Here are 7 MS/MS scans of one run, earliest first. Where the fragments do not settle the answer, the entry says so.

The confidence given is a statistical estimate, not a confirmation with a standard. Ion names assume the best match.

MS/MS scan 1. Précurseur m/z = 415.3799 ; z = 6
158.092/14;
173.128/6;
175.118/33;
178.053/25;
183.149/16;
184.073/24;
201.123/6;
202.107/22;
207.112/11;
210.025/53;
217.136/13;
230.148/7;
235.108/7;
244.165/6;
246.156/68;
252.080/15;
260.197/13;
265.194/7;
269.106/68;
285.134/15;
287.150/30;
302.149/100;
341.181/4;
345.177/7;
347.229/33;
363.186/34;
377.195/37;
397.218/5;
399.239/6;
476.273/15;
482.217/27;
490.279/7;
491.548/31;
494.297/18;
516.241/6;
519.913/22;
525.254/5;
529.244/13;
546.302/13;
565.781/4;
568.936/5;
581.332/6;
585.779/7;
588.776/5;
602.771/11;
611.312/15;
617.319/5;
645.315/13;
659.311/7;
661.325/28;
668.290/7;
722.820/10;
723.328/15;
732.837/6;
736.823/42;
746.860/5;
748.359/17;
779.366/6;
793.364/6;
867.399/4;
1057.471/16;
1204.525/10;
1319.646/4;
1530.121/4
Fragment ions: 175.118 is y1+, 246.156 is y2+, 377.195 is y3+, 490.279 is y4+, 546.302 is b5+, 565.781 is b9++, 746.860 is b12++, 158.092 is y1-NH3+
Leading candidate: VFKGNHYFHFQSMKIMLMAR as its M+2 isotope
Estimated probability: 90%
Competing matches: none found
Formula: C115H173N31O25S3
Monoisotopic mass: 2484.2381 Da
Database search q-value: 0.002

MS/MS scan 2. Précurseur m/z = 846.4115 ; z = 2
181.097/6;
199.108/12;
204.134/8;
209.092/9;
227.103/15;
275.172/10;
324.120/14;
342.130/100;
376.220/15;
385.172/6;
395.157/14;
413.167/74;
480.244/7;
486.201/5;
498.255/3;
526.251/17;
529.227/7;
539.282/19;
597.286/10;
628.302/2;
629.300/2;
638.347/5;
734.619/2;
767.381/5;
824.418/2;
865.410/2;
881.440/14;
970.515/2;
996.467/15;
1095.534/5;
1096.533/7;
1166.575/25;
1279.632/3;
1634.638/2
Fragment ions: 204.134 is y2+, 275.172 is y3+, 376.220 is y4+, 539.282 is y5+, 638.347 is y6+, 767.381 is y7+, 824.418 is y8+, 881.440 is y9+, 996.467 is y10+, 1095.534 is y11+, 1166.575 is y12+, 1279.632 is y13+, 227.103 is b2+, 342.130 is b3+, 413.167 is b4+, 526.251 is b5+, 597.286 is b6+, 209.092 is b2-H2O+, 324.120 is b3-H2O+, 395.157 is b4-H2O+, 199.108 is a2+, 385.172 is a4+, 498.255 is a5+, 1096.533 is y11+ M+1
Leading candidate: (+26)-EADAIAVDGGEVYTAGK
Estimated probability: 90%
Competing matches: none found
Monoisotopic mass: 1690.8050 Da
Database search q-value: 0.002

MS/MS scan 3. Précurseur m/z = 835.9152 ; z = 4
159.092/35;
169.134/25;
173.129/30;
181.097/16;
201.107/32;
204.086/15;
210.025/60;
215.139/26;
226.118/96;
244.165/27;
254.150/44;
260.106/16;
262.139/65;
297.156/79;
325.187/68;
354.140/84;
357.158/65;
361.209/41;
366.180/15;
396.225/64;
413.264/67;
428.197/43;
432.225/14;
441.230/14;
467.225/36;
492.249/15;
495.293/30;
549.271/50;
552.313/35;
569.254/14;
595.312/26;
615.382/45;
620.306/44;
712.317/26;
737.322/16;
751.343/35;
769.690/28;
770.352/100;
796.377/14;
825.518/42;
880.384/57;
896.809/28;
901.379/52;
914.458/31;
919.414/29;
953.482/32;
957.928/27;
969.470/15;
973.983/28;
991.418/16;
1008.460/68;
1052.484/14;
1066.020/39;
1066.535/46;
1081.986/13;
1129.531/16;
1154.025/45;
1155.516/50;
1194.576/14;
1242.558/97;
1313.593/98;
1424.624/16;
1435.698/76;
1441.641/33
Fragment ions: 244.165 is y2+, 914.458 is y8+, 1066.020 is y20++, 254.150 is b2+, 325.187 is b3+, 396.225 is b4+, 495.293 is b5+, 552.313 is b6+, 1435.698 is b15-NH3+
Leading candidate: (+26)-VQAAVGPMTESLGQGQGQAAKDYIEELQGNPK
Estimated probability: 40%
Competing matches: none found

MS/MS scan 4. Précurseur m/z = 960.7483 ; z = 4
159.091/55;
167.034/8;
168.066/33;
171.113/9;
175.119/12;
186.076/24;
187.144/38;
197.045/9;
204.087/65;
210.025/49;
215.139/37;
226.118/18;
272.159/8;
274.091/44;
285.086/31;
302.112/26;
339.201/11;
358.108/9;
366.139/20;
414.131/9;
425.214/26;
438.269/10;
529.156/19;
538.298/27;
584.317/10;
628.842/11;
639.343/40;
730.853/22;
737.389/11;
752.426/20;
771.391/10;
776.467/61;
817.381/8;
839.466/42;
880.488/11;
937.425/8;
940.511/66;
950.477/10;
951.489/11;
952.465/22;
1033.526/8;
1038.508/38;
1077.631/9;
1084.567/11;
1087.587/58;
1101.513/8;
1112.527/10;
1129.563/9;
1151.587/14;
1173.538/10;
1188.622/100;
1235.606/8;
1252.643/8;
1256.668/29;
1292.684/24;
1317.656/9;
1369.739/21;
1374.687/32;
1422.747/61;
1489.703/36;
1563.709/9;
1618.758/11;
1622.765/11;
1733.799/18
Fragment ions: 438.269 is y3+, 776.467 is y6+, 1077.631 is y9+, 1033.526 is y20++, 215.139 is b2+, 272.159 is b3+, 880.488 is b9+, 1256.668 is b13+, 628.842 is b13++, 1369.739 is b14+, 1317.656 is y25-H2O++, 584.317 is b12-H2O++, 187.144 is a2+, 339.201 is PLQ internal, 159.091 is immonium W
Leading candidate: LTGGRPQVAFSAALWDTGDAAGNTGPFTTSIPLQYKK as its M+3 isotope
Estimated probability: 55%
Competing matches: none found

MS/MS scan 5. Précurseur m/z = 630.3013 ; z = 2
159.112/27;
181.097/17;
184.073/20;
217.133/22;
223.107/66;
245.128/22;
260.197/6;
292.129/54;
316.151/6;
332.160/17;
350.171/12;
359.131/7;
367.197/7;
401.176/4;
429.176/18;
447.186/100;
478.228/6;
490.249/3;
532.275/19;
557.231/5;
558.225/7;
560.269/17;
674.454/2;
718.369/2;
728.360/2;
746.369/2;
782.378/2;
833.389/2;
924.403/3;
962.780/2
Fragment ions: 223.107 is y2+, 782.378 is y7+, 350.171 is b3+, 478.228 is b4+, 924.403 is b8+, 332.160 is b3-H2O+, 159.112 is a2+, 316.151 is SDI internal, 447.186 is PFSD internal, 560.269 is PFSDI internal
Leading candidate: SVYQPFSDIFG
Estimated probability: 80%
Competing matches: none found

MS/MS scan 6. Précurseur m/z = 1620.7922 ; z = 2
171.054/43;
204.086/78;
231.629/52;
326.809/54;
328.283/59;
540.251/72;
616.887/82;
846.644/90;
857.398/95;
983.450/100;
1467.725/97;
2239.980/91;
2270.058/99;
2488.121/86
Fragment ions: 983.450 is y7+, 2270.058 is y20+, 857.398 is b8+, 1467.725 is b14+
Leading candidate: LIADSWNGIPDGIDSAFSLNGIDYTYFFK as its M+1 isotope
Estimated probability: 50%
Competing matches: LIADSWN(deam)GIPDGIDSAFSLNGIDYTYFFK (10%)
A deamidated peptide is hard to tell from a heavier isotope of the unmodified one.

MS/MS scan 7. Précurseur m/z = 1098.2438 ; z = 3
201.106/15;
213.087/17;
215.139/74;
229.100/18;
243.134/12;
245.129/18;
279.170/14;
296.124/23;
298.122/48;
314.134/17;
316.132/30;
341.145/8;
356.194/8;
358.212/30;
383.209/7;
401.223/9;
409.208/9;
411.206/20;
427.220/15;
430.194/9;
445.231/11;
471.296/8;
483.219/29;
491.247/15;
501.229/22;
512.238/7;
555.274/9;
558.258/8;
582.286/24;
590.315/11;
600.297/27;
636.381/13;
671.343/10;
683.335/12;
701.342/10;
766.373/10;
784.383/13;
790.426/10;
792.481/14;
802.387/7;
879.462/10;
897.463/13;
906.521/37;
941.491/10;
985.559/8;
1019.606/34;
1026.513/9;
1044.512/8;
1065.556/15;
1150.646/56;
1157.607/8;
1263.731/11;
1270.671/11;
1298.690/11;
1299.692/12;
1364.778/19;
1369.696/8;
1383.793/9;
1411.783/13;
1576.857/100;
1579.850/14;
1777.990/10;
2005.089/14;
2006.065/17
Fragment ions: 279.170 is y2+, 636.381 is y5+, 792.481 is y6+, 906.521 is y7+, 1019.606 is y8+, 1150.646 is y9+, 1263.731 is y10+, 1364.778 is y11+, 1576.857 is y13+, 2005.089 is y17+, 430.194 is b5+, 501.229 is b6+, 600.297 is b7+, 701.342 is b8+, 802.387 is b9+, 1044.512 is b11+, 1157.607 is b12+, 341.145 is b4-H2O+, 483.219 is b6-H2O+, 582.286 is b7-H2O+, 683.335 is b8-H2O+, 784.383 is b9-H2O+, 897.463 is b10-H2O+, 1026.513 is b11-H2O+, 201.106 is MP-CO internal, 213.087 is PD internal, 215.139 is TI internal, 229.100 is MP internal, 243.134 is IE internal, 245.129 is PF internal, 296.124 is PDT-H2O internal, 298.122 is PMS-H2O internal, 314.134 is PDT internal, 316.132 is PMS internal, 358.212 is PFL internal, 427.220 is LPDT internal, 445.231 is TTIE internal, 471.296 is PFLL internal, 558.258 is PDTIM internal, 671.343 is PDTIML internal
Leading candidate: GTEAAAVTTIEIMPMSLPDTIMLNRPFLLF
Estimated probability: 99%
Competing matches: none found
Formula: C149H242N34O43S3
Monoisotopic mass: 3291.6957 Da
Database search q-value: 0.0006

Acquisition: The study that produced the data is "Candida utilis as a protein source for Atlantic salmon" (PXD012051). Taxonomy: Salmo salar. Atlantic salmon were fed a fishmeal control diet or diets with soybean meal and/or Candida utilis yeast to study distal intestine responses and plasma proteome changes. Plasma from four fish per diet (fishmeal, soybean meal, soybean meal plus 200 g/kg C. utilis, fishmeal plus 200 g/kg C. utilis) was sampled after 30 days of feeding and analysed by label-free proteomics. Experimental condition: material: blood plasma. The protease here was trypsin. Instrument | Q Exactive.